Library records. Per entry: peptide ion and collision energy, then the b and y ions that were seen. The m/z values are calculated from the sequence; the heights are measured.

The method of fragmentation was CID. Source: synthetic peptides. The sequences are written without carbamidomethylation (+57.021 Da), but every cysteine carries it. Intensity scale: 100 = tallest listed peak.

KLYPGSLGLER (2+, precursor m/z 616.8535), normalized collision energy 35
175.12=1 (y1)
242.19=4 (b2)
294.18=1 (y5++)
304.16=1 (y2)
366.21=1 (y7++)
405.25=17 (b3)
414.73=10 (y8++)
417.25=1 (y3)
465.28=1 (b9++)
474.27=4 (y4)
496.26=26 (y9++)
502.30=1 (b4)
552.81=1 (y10++)
559.32=1 (b5)
587.35=2 (y5)
646.36=1 (b6)
674.38=2 (y6)
731.40=6 (y7)
759.44=1 (b7)
816.46=1 (b8)
828.46=100 (y8)
929.55=1 (b9)
991.52=36 (y9)
1058.59=3 (b10)
1104.60=19 (y10)

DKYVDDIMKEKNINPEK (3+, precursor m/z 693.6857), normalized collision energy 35
204.10=1 (b3++)
244.13=3 (b2)
276.16=1 (y2)
311.15=1 (b5++)
368.66=1 (b6++)
373.21=7 (y3)
407.19=5 (b3)
421.74=1 (y7++)
425.20=1 (b7++)
486.26=2 (y8++)
487.25=3 (y4)
490.72=1 (b8++)
506.26=3 (b4)
550.31=3 (y9++)
600.34=5 (y5)
615.83=3 (y10++)
619.29=3 (b10++)
621.29=9 (b5)
672.37=96 (y11++)
683.34=5 (b11++)
714.38=8 (y6)
729.88=15 (y12++)
736.31=4 (b6)
740.36=2 (b12++)
787.40=20 (y13++)
836.93=50 (y14++)
842.47=11 (y7)
849.40=2 (b7)
853.92=9 (b14++)
902.45=3 (b15++)
918.46=100 (y15++)
966.97=14 (b16++)
971.52=5 (y8)
980.44=2 (b8)
982.51=1 (y16++)
1099.61=2 (y9)
1108.53=1 (b9)
1230.65=1 (y10)
1237.58=1 (b10)
1343.74=1 (y11)
1365.67=1 (b11)
1479.71=1 (b12)
1573.79=1 (y13)
1592.80=1 (b13)
1706.84=1 (b14)

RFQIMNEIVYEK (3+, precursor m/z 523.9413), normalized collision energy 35
216.62=4 (b3++)
269.65=6 (y4++)
273.16=6 (b4++)
276.16=10 (y2)
304.18=6 (b2)
326.19=15 (y5++)
338.68=33 (b5++)
390.71=9 (y6++)
395.71=19 (b6++)
432.24=32 (b3)
439.22=59 (y3)
447.73=37 (y7++)
460.23=93 (b7++)
538.29=100 (y4)
545.32=75 (b4)
566.30=32 (b9++)
569.79=10 (y9++)
647.83=18 (b10++)
651.37=62 (y5)
676.36=39 (b5)
707.36=6 (y11++)
712.36=22 (b11++)
780.41=15 (y6)
790.40=10 (b6)
894.46=53 (y7)
919.45=24 (b7)
1025.50=6 (y8)
1032.53=4 (b8)
1131.60=1 (b9)
1138.58=1 (y9)

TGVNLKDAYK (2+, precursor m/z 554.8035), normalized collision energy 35
159.08=2 (b2)
258.14=13 (b3)
307.19=1 (b6++)
310.18=18 (y2)
312.67=1 (y5++)
364.70=1 (b7++)
369.21=3 (y6++)
372.19=11 (b4)
381.21=99 (y3)
400.22=1 (b8++)
426.23=54 (y7++)
475.77=82 (y8++)
481.75=2 (b9++)
485.27=21 (b5)
496.24=46 (y4)
504.28=58 (y9++)
613.37=8 (b6)
624.34=67 (y5)
728.39=84 (b7)
737.42=47 (y6)
799.43=24 (b8)
851.46=100 (y7)
950.53=10 (y8)
962.49=58 (b9)
1007.55=3 (y9)

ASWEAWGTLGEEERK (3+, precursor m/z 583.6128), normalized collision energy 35
281.15=1 (y4++)
303.21=1 (y2)
345.16=2 (b3)
374.19=1 (y6++)
430.73=1 (y7++)
432.26=1 (y3)
474.20=5 (b4)
481.25=2 (y8++)
509.76=14 (y9++)
545.24=4 (b5)
561.30=1 (y4)
602.80=30 (y10++)
638.32=46 (y11++)
690.34=1 (y5)
702.84=57 (y12++)
731.31=3 (b6)
747.36=1 (y6)
788.34=1 (b7)
795.88=100 (y13++)
801.86=1 (b14++)
839.40=11 (y14++)
860.45=1 (y7)
889.38=1 (b8)
1002.47=1 (b9)
1018.52=1 (y9)
1188.53=1 (b11)

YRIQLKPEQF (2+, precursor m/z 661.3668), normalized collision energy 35
294.14=9 (y2)
320.17=6 (b2)
381.21=1 (y6++)
401.75=1 (b6++)
423.19=2 (y3)
433.26=4 (b3)
445.24=1 (y7++)
450.28=3 (b7++)
514.80=4 (b8++)
520.24=49 (y4)
561.31=13 (b4)
578.83=15 (b9++)
579.84=4 (y9++)
648.34=10 (y5)
674.40=24 (b5)
761.42=3 (y6)
802.49=100 (b6)
889.48=1 (y7)
899.55=3 (b7)
1002.56=3 (y8)
1028.59=19 (b8)
1156.65=1 (b9)

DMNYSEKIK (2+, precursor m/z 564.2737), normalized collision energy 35
247.07=12 (b2)
259.17=1 (y4++)
260.20=6 (y2)
361.12=16 (b3)
384.22=2 (y6++)
388.29=15 (y3)
434.68=1 (b7++)
441.24=46 (y7++)
491.22=1 (b8++)
506.76=100 (y8++)
517.33=9 (y4)
524.18=9 (b4)
604.37=51 (y5)
611.21=2 (b5)
740.26=5 (b6)
767.43=45 (y6)
868.35=4 (b7)
881.47=55 (y7)
981.43=25 (b8)
1012.51=1 (y8)

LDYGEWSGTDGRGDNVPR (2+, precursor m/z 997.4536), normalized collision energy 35
371.24=1 (y3)
392.18=1 (b3)
449.20=1 (b4)
485.28=20 (y4)
493.24=1 (y9++)
543.77=1 (y10++)
572.28=1 (y11++)
578.25=1 (b5)
600.31=1 (y5)
615.79=1 (y12++)
657.33=3 (y6)
669.29=1 (b12++)
708.83=10 (y13++)
755.32=1 (b14++)
764.33=2 (b6)
773.36=1 (y14++)
801.87=1 (y15++)
812.34=1 (b15++)
813.43=1 (y7)
851.36=1 (b7)
861.87=1 (b16++)
870.45=22 (y8)
883.40=100 (y16++)
908.38=1 (b8)
940.91=1 (y17++)
985.48=1 (y9)
1009.43=1 (b9)
1124.45=6 (b10)
1143.55=1 (y11)
1181.47=1 (b11)
1230.58=1 (y12)
1337.58=1 (b12)
1394.60=1 (b13)
1416.66=1 (y13)
1509.62=17 (b14)
1545.70=1 (y14)
1602.73=1 (y15)
1623.67=1 (b15)
1722.74=2 (b16)
1819.79=1 (b17)

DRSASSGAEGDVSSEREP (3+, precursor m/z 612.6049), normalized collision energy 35
180.09=1 (b3++)
201.11=1 (y3++)
245.11=2 (y2)
259.12=1 (b5++)
272.14=1 (b2)
309.15=1 (y5++)
331.15=1 (b7++)
352.66=1 (y6++)
359.17=1 (b3)
401.21=4 (y3)
402.20=2 (y7++)
430.20=1 (b4)
431.19=2 (b9++)
459.70=1 (b10++)
459.71=1 (y8++)
488.22=2 (y9++)
517.21=6 (b11++)
517.24=6 (b5)
530.26=7 (y4)
552.74=7 (y10++)
566.75=26 (b12++)
588.26=3 (y11++)
604.27=7 (b6)
617.29=1 (y5)
653.78=4 (b14++)
660.29=1 (y13++)
661.29=1 (b7)
704.32=19 (y6)
718.30=7 (b15++)
732.33=3 (b8)
782.84=1 (y16++)
796.35=30 (b16++)
803.39=4 (y7)
860.87=100 (b17++)
860.89=100 (y17++)
861.37=100 (b9)
918.39=1 (b10)
918.42=1 (y8)
975.44=1 (y9)
1033.42=3 (b11)
1104.48=1 (y10)
1132.49=1 (b12)
1219.52=1 (b13)
1232.54=1 (y12)
1319.57=1 (y13)

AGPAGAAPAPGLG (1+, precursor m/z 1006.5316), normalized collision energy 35
297.16=1 (b4)
343.20=35 (y4)
354.18=2 (b5)
414.23=1 (y5)
425.21=8 (b6)
496.25=20 (b7)
511.29=84 (y6)
582.32=26 (y7)
593.30=10 (b8)
653.36=3 (y8)
664.34=100 (b9)
710.38=7 (y9)
761.39=3 (b10)
781.42=1 (y10)
818.42=7 (b11)
878.47=28 (y11)
931.50=91 (b12)
935.49=2 (y12)

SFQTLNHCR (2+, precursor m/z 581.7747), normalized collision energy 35
175.12=5 (y1)
235.11=16 (b2)
293.63=1 (y4++)
335.15=28 (y2)
350.17=1 (y5++)
363.17=12 (b3)
464.21=50 (b4)
464.72=50 (y7++)
472.21=57 (y3)
494.72=3 (b8++)
538.26=23 (y8++)
586.25=10 (y4)
691.34=3 (b6)
699.34=50 (y5)
800.38=100 (y6)
828.40=19 (b7)
928.44=25 (y7)
988.43=11 (b8)

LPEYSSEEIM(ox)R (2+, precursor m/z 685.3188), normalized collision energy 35
211.14=3 (b2)
322.15=6 (y2)
340.19=8 (b3)
347.17=1 (y5++)
434.20=1 (y7++)
435.24=7 (y3)
503.25=7 (b4)
515.73=1 (y8++)
564.28=14 (y4)
580.25=1 (y9++)
590.28=4 (b5)
628.78=100 (y10++)
677.31=2 (b6)
693.32=6 (y5)
780.36=19 (y6)
806.36=3 (b7)
867.39=36 (y7)
935.40=4 (b8)
1030.45=27 (y8)
1048.48=2 (b9)
1159.49=16 (y9)
1195.52=2 (b10)
1256.55=2 (y10)

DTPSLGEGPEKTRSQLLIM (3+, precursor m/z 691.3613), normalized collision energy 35
217.08=1 (b2)
263.14=4 (y2)
314.13=1 (b3)
376.23=1 (y3)
401.17=1 (b4)
481.28=1 (y8++)
489.31=1 (y4)
514.25=1 (b5)
545.33=1 (y9++)
556.27=1 (b11++)
571.27=1 (b6)
609.85=1 (y10++)
617.37=7 (y5)
658.37=1 (y11++)
700.31=1 (b7)
704.40=1 (y6)
728.36=1 (b14++)
751.41=1 (y13++)
757.34=1 (b8)
779.92=8 (y14++)
792.39=3 (b15++)
836.46=1 (y15++)
848.93=10 (b16++)
854.39=5 (b9)
860.50=1 (y7)
879.97=1 (y16++)
905.47=73 (b17++)
928.50=23 (y17++)
961.55=1 (y8)
962.01=100 (b18++)
983.43=1 (b10)
1089.64=1 (y9)
1111.53=1 (b11)
1218.69=1 (y10)

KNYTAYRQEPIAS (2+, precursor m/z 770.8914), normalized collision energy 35
243.15=1 (b2)
290.17=1 (y3)
371.18=1 (b6++)
387.22=4 (y4)
400.72=1 (y7++)
406.21=1 (b3)
449.23=1 (b7++)
482.25=1 (y8++)
507.26=1 (b4)
513.26=2 (b8++)
516.27=1 (y5)
568.29=4 (y10++)
577.78=3 (b9++)
578.29=2 (b5)
626.31=4 (b10++)
644.33=3 (y6)
682.85=13 (b11++)
706.84=2 (y12++)
718.37=100 (b12++)
741.36=2 (b6)
800.43=3 (y7)
897.46=2 (b7)
963.49=6 (y8)
1025.52=3 (b8)
1034.53=4 (y9)
1135.57=8 (y10)
1154.56=14 (b9)
1251.61=1 (b10)
1298.64=7 (y11)
1364.70=1 (b11)
1412.68=7 (y12)